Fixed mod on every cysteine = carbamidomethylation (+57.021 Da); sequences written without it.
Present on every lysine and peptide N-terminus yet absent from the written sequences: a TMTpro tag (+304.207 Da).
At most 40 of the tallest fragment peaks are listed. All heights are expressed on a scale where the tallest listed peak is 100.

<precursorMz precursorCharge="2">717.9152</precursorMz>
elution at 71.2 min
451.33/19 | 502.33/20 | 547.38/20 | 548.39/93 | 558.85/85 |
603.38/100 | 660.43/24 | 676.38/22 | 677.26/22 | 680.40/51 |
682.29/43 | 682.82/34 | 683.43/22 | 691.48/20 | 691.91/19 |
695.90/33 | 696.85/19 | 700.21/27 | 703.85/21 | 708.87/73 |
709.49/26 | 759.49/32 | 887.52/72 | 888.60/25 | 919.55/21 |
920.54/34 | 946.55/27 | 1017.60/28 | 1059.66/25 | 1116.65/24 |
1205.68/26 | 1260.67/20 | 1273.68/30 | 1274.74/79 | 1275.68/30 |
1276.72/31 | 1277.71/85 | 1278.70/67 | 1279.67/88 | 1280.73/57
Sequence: ALGSALLGESGR (confidence 0.90)
Modifications: only the fixed ones; Theoretical neutral mass: 1433.8163 Da; Intensity explained: 12%; Bonds covered: 4 of 11; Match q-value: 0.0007; Taxon: Streptomyces formicae; Precursor neutral mass: 1433.816 Da; Order not fixed by the main ion series: G3-E9, S10-G11
Identified fragments:
946.55: y10
1059.66: y11
1116.65: b9
1260.67: b11
676.38: a5
708.87: parent-H2O^2

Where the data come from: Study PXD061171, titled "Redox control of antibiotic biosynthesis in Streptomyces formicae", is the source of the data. The biological material was derived from Streptomyces formicae. Recorded for this sample: material: whole-cell biomass; medium: SFM agar; time: 5 days growth. The digestion used trypsin. Instrument: Orbitrap Eclipse, CID. MS2 resolution: low (0.5 m/z tolerance).